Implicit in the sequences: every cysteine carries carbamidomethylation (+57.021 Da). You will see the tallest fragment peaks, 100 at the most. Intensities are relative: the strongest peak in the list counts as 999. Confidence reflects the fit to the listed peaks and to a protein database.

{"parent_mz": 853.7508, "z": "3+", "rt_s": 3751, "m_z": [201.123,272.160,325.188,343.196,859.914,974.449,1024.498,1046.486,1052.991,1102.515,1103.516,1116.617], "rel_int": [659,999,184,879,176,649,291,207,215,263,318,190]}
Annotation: 1024.498 (y10), 201.123 (b2 +SI), 272.160 (b3 +A), 343.196 (b4 +A), 325.188 (b4-H2O)
Top hit: SIAAIAEGEPCVTHVGHDGAGHFVK
Chance of being right: 60%
Precursor neutral mass: 2558.231 Da

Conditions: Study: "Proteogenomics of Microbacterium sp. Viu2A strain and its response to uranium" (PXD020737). Sample from Microbacterium sp. The sample: strain: Viu2A. Digested with trypsin. Data acquired on Q Exactive HF.